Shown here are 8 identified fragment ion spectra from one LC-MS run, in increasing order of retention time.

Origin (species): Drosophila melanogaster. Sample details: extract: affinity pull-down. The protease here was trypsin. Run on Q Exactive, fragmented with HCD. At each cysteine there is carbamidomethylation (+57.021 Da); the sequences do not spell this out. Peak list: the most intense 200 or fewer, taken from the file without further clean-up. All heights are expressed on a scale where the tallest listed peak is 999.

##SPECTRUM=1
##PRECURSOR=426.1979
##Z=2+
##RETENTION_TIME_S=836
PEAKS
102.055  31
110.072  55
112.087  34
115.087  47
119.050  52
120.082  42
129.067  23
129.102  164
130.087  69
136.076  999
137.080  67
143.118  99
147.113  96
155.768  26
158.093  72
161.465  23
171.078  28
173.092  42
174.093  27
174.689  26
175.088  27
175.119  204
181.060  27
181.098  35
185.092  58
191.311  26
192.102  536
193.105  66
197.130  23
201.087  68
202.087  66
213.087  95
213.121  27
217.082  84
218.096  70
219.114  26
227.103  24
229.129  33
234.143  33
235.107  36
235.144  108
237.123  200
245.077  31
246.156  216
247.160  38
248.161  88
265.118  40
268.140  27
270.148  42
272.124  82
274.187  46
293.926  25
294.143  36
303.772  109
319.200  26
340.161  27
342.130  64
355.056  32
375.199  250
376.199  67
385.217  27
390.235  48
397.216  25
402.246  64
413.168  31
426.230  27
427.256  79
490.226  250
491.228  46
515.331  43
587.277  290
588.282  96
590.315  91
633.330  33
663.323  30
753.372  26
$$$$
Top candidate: YTPDEAR (confidence 0.98)
Error: -1.0 ppm; Cleavages seen: 5 of 6; Residues whose order the peaks leave open: Y1-T2
Annotated peaks: y1+ (175.119), y2+ (246.156), y3+ (375.199), y4+ (490.226), y5+ (587.277), y5++ (294.143), b2+ (265.118), y1-NH3+ (158.093), y2-NH3+ (229.129), a2+ (237.123), int(EA-CO) (173.092), int(PD-CO) (185.092), int(EA) (201.087), int(PD) (213.087), int(DE-CO) (217.082), int(DE) (245.077), int(PDE) (342.130), int(PDEA) (413.168), immonium E (102.055), immonium R-NH3 (112.087), immonium Y (136.076), immonium Y 13C (137.080), y2+ 13C (247.160), y3+ 13C (376.199), y4+ 13C (491.228), y5+ 13C (588.282)

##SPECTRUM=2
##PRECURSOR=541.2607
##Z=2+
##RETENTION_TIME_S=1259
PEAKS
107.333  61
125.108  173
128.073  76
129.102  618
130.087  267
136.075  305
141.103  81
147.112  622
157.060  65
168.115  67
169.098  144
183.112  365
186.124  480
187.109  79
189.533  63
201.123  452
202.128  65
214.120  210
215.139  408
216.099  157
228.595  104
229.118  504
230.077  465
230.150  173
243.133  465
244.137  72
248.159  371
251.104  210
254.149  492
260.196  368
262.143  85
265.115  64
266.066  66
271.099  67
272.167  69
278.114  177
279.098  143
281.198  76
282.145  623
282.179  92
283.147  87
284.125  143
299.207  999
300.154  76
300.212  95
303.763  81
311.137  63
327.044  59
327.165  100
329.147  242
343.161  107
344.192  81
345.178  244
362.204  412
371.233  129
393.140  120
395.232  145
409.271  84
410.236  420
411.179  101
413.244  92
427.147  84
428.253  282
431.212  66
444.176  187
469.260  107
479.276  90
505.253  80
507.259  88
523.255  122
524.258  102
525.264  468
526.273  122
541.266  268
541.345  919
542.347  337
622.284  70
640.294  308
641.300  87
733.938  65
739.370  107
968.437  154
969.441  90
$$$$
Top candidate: IDNVDYNTK (confidence 0.99)
Error: -1.8 ppm; Cleavages seen: 8 of 8; Residues whose order the peaks leave open: none
Annotated peaks: y1+ (147.112), y2+ (248.159), y3+ (362.204), y4+ (525.264), y5+ (640.294), y6+ (739.370), y8+ (968.437), b2+ (229.118), b3+ (343.161), y1-H2O+ (129.102), y1-NH3+ (130.087), y2-H2O+ (230.150), y3-H2O+ (344.192), y3-NH3+ (345.178), y4-H2O+ (507.259), y5-H2O+ (622.284), a2+ (201.123), precursor++ (541.266), int(DNV) (329.147), int(DYN) (393.140), immonium Y (136.075), a2+ 13C (202.128), y5+ 13C (641.300), y8+ 13C (969.441)

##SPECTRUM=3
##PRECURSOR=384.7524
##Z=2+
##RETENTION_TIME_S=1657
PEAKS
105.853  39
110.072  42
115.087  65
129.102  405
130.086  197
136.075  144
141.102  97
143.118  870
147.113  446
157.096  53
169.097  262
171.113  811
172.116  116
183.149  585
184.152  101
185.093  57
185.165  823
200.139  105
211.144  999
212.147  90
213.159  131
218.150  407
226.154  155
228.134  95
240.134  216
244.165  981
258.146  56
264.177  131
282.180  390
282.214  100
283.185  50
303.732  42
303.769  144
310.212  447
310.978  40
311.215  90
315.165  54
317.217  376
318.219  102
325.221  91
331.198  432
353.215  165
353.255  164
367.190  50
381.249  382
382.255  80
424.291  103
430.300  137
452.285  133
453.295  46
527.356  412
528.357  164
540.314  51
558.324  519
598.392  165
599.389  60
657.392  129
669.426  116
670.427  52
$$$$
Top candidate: VAAPLVAK (confidence 0.99)
Error: -0.4 ppm; Cleavages seen: 7 of 7; Residues whose order the peaks leave open: none
Annotated peaks: y1+ (147.113), y2+ (218.150), y3+ (317.217), y4+ (430.300), y5+ (527.356), y5++ (264.177), y6+ (598.392), y7+ (669.426), b2+ (171.113), b5+ (452.285), y1-H2O+ (129.102), y1-NH3+ (130.086), y2-H2O+ (200.139), a2+ (143.118), a5+ (424.291), int(AAP) (240.134), int(APL) (282.180), int(PLV) (310.212), int(AAPL) (353.215), int(APLV) (381.249), b2+ 13C (172.116), int(APL) 13C (283.185), int(PLV) 13C (311.215), y3+ 13C (318.219), int(APLV) 13C (382.255), y5+ 13C (528.357), y7+ 13C (670.427)

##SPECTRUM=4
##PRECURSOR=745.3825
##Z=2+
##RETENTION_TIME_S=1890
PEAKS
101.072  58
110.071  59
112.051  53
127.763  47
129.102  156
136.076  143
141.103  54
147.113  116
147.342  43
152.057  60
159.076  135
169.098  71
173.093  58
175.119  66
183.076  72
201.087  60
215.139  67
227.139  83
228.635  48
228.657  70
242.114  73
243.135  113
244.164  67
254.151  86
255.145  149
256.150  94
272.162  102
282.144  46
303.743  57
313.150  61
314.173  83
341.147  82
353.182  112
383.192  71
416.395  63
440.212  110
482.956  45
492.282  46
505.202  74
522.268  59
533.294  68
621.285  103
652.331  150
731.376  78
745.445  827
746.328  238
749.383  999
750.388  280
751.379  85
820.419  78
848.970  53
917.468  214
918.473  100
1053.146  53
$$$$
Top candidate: SAIEATPAPPSASYK (confidence 0.99)
Error: +3.0 ppm; Cleavages seen: 7 of 14; Residues whose order the peaks leave open: S1-A2, E4-T6, P10-Y14
Annotated peaks: y1+ (147.113), y6+ (652.331), y7+ (749.383), y8+ (820.419), y9+ (917.468), b2+ (159.076), b3+ (272.162), y1-H2O+ (129.102), y7-H2O+ (731.376), b3-H2O+ (254.151), b4-H2O+ (383.192), a3+ (244.164), int(PA-CO) (141.103), int(PA) (169.098), int(AT) (173.093), int(EA-H2O) (183.076), int(EA) (201.087), int(IE-CO) (215.139), int(IE) (243.135), int(PPS) (282.144), int(AIE) (314.173), int(APPS) (353.182), int(PPSAS) (440.212), immonium Y (136.076), y7+ 13C (750.388), y9+ 13C (918.473)

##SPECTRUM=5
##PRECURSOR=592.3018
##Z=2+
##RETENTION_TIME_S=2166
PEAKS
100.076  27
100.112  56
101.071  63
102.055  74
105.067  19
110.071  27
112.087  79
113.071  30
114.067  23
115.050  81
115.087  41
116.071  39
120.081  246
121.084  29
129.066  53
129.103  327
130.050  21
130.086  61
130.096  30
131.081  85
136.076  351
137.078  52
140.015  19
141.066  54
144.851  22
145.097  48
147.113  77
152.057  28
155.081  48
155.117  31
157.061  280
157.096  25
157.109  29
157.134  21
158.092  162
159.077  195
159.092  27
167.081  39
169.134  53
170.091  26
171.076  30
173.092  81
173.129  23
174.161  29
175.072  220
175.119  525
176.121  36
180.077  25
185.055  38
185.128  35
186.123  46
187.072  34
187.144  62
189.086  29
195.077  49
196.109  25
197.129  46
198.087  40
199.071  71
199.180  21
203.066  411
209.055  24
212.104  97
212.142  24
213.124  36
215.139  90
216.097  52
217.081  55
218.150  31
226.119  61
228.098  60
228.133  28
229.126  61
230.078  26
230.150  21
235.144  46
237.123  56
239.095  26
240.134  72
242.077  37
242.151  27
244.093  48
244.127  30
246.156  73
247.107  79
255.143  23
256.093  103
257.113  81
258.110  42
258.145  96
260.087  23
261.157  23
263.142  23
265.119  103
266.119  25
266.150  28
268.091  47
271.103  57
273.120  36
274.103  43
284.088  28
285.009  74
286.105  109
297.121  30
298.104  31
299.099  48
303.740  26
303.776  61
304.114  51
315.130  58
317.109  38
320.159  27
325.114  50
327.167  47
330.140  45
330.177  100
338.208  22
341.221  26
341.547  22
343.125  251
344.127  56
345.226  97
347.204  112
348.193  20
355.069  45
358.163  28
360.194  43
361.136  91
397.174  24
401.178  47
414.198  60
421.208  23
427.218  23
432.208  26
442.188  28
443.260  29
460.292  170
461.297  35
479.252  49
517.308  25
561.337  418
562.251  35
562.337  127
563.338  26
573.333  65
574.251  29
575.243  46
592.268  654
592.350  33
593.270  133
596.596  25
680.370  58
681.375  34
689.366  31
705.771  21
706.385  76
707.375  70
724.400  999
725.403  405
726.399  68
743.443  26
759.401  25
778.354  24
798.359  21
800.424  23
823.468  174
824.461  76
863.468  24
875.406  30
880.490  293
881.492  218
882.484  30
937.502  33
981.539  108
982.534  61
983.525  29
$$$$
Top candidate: SDTGVYTLTAR (confidence 0.99)
Error: +0.8 ppm; Cleavages seen: 9 of 10; Residues whose order the peaks leave open: S1-D2
Annotated peaks: y1+ (175.119), y2+ (246.156), y3+ (347.204), y4+ (460.292), y5+ (561.337), y6+ (724.400), y7+ (823.468), y8+ (880.490), y9+ (981.539), b2+ (203.066), b3+ (304.114), b4+ (361.136), y1-H2O+ (157.109), y1-NH3+ (158.092), y3-NH3+ (330.177), y4-NH3+ (443.260), y6-H2O+ (706.385), y6-NH3+ (707.375), y8-NH3+ (863.468), b2-H2O+ (185.055), b3-H2O+ (286.105), b4-H2O+ (343.125), a2+ (175.072), int(GV-CO) (129.103), int(TG-CO) (131.081), int(TG-H2O) (141.066), int(TA-CO) (145.097), int(TA-H2O) (155.081), int(GV) (157.096), int(TG) (159.077), int(TA) (173.092), int(TL-CO) (187.144), int(DT-CO) (189.086), int(TL-H2O) (197.129), int(DT-H2O) (199.071), int(TL) (215.139), int(DT) (217.081), int(YT-CO) (237.123), int(TGV-H2O) (240.134), int(YT-H2O) (247.107), int(DTG-H2O) (256.093), int(TGV) (258.145), int(YT) (265.119), int(DTG) (274.103), int(GVY) (320.159), int(TGVY) (421.208), int(YTLT) (479.252), immonium R-NH3 (112.087), immonium Y (136.076), immonium Y 13C (137.078), y1+ 13C (176.121), b4-H2O+ 13C (344.127), y4+ 13C (461.297), y5+ 13C (562.337), y5+ 13C2 (563.338), y6+ 13C (725.403), y8+ 13C (881.492), y9+ 13C (982.534)

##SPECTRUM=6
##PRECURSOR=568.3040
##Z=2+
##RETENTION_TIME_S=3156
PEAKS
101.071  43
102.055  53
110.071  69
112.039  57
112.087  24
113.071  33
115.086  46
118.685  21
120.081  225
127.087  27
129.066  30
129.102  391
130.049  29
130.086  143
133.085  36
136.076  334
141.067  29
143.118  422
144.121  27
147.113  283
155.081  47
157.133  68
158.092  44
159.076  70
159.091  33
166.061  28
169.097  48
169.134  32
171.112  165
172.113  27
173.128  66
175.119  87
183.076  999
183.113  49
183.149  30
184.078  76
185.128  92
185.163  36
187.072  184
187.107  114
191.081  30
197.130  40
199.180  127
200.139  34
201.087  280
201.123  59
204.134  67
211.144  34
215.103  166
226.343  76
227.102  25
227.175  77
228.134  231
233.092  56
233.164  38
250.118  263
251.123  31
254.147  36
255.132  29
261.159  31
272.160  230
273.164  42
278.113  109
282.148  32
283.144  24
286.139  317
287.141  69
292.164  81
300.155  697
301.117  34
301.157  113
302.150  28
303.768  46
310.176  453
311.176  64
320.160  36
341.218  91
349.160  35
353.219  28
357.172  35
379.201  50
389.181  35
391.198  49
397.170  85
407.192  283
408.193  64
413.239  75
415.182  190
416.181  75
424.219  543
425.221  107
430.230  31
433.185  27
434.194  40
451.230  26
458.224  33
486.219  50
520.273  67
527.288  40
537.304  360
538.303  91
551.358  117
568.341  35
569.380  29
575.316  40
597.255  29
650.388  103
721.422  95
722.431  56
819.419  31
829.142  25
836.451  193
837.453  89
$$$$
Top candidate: [+42.0106]-SAVDAIINYK (confidence 0.99)
Error: +1.2 ppm; Cleavages seen: 9 of 9; Residues whose order the peaks leave open: none
Annotated peaks: y1+ (147.113), y2+ (310.176), y3+ (424.219), y4+ (537.304), y5+ (650.388), y6+ (721.422), y7+ (836.451), b1+ (130.049), b2+ (201.087), b3+ (300.155), b4+ (415.182), b5+ (486.219), y1-H2O+ (129.102), y1-NH3+ (130.086), y2-H2O+ (292.164), y3-NH3+ (407.192), y4-NH3+ (520.273), y7-NH3+ (819.419), b2-H2O+ (183.076), b3-H2O+ (282.148), b4-H2O+ (397.170), a1+ (102.055), a3+ (272.160), a5+ (458.224), int(AV-CO) (143.118), int(AI-CO) (157.133), int(DA-CO) (159.076), int(AV) (171.112), int(AI) (185.128), int(DA) (187.072), int(VD-CO) (187.107), int(II-CO) (199.180), int(IN-CO) (200.139), int(VD) (215.103), int(II) (227.175), int(IN) (228.134), int(NY-CO) (250.118), int(NY) (278.113), int(AVD) (286.139), int(IIN) (341.218), int(INY) (391.198), int(DAII) (413.239), immonium Y (136.076), int(AV-CO) 13C (144.121), int(AV) 13C (172.113), b2-H2O+ 13C (184.078), int(NY-CO) 13C (251.123), a3+ 13C (273.164), int(AVD) 13C (287.141), b3+ 13C (301.157), y2+ 13C (311.176), y3-NH3+ 13C (408.193), b4+ 13C (416.181), y3+ 13C (425.221), y4+ 13C (538.303), y6+ 13C (722.431), y7+ 13C (837.453)

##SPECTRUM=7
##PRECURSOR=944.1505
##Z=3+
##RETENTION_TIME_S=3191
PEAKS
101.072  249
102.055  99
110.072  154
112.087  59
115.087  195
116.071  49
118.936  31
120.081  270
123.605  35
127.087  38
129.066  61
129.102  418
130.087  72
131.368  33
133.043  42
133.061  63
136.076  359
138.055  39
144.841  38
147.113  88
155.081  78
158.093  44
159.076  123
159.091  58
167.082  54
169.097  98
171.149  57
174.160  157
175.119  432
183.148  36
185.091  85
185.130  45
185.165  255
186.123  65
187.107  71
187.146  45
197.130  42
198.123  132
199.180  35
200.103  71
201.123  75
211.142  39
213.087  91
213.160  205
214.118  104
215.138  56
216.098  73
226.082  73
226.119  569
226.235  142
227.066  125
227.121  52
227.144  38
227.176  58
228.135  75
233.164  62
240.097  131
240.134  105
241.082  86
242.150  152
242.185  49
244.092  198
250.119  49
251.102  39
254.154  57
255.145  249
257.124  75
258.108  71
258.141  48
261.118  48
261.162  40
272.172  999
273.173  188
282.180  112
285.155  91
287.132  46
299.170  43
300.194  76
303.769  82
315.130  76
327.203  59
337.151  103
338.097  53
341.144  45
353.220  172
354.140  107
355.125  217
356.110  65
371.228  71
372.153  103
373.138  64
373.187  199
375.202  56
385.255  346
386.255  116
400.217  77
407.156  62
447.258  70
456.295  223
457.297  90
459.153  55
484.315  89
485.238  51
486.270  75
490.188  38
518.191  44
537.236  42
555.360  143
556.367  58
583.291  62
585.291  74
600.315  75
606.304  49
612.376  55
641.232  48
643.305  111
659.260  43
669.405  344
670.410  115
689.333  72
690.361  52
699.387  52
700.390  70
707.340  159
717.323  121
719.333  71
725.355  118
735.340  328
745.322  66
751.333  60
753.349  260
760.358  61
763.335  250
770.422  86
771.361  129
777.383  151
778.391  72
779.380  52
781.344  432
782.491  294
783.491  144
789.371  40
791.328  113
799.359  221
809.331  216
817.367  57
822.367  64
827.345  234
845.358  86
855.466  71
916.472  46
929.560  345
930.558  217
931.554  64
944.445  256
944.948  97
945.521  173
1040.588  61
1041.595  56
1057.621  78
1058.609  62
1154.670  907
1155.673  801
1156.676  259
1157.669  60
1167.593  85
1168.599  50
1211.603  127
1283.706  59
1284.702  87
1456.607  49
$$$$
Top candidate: LVSALQQDYSAQDQEPQFLNVAIPR (confidence 0.99)
Error: -0.0 ppm; Cleavages seen: 17 of 24; Residues whose order the peaks leave open: L1-V2, Q7-D8, Y9-Q14
Annotated peaks: y1+ (175.119), y2+ (272.172), y3+ (385.255), y4+ (456.295), y5+ (555.360), y6+ (669.405), y7+ (782.491), y8+ (929.560), y9+ (1057.621), y10+ (1154.670), y11+ (1283.706), b2+ (213.160), b3+ (300.194), b4+ (371.228), b5+ (484.315), b6+ (612.376), b8+ (855.466), y1-NH3+ (158.093), y2-NH3+ (255.145), y9-NH3+ (1040.588), b3-H2O+ (282.180), b4-H2O+ (353.220), a2+ (185.165), int(NVA) (285.155), int(AQD) (315.130), int(LNV) (327.203), int(DQE-H2O) (355.125), int(QQD) (372.153), int(DQE) (373.138), int(PQF) (373.187), int(FLN) (375.202), int(SALQ) (400.217), int(QDY) (407.156), int(LQQD) (485.238), int(PQFL) (486.270), int(PQFLN) (600.315), int(PQFLNV) (699.387), immonium Q (101.072), immonium E (102.055), immonium R-NH3 (112.087), immonium F (120.081), immonium Y (136.076), y2+ 13C (273.173), y3+ 13C (386.255), y4+ 13C (457.297), y5+ 13C (556.367), y6+ 13C (670.410), y7+ 13C (783.491), y8+ 13C (930.558), y8+ 13C2 (931.554), y9-NH3+ 13C (1041.595), y10+ 13C (1155.673), y10+ 13C2 (1156.676), y11+ 13C (1284.702)

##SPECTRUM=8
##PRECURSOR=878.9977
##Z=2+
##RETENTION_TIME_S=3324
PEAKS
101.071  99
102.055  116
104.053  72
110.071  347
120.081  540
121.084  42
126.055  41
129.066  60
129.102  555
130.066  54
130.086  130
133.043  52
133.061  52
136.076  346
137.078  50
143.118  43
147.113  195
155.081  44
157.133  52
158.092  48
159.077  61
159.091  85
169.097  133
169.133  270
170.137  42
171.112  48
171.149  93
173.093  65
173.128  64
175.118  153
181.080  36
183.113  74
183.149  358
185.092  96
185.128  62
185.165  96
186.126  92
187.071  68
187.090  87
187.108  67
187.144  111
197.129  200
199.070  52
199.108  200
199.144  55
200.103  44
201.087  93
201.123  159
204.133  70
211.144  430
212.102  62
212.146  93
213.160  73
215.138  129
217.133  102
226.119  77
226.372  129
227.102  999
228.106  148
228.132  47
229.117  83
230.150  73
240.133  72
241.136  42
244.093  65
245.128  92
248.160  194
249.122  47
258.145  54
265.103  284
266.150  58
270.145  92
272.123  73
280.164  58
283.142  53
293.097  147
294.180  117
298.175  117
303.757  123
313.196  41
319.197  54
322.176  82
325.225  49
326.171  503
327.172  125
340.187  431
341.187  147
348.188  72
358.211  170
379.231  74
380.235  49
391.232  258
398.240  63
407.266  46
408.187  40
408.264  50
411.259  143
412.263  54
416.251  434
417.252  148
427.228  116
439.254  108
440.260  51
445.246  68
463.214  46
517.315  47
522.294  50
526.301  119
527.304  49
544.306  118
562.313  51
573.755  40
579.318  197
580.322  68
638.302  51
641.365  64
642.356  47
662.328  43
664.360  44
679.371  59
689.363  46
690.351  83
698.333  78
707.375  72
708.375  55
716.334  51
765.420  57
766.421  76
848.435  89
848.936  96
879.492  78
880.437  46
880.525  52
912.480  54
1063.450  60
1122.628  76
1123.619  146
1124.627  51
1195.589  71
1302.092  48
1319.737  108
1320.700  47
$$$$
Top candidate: IPEVPVPLFSVYPATK (confidence 0.99)
Error: -0.1 ppm; Cleavages seen: 11 of 15; Residues whose order the peaks leave open: I1-P2, P5-V6, P7-L8, S10-V11
Annotated peaks: y1+ (147.113), y2+ (248.160), y3+ (319.197), y4+ (416.251), y5+ (579.318), y7+ (765.420), y8+ (912.480), y10+ (1122.628), b2+ (211.144), b3+ (340.187), b4+ (439.254), y1-H2O+ (129.102), y1-NH3+ (130.086), y2-H2O+ (230.150), y4-H2O+ (398.240), b3-H2O+ (322.176), a2+ (183.149), a4+ (411.259), int(PAT) (270.145), int(PVP) (294.180), int(PEV) (326.171), int(PLF) (358.211), int(PVPL) (407.266), int(PLFS) (445.246), int(PEVPV) (522.294), int(PVPLFS) (641.365), int(PLFSVY) (707.375), immonium E (102.055), immonium F (120.081), immonium Y (136.076), immonium F 13C (121.084), immonium Y 13C (137.078), b2+ 13C (212.146), int(PEV) 13C (327.172), b3+ 13C (341.187), a4+ 13C (412.263), y4+ 13C (417.252), b4+ 13C (440.260), y5+ 13C (580.322), int(PLFSVY) 13C (708.375)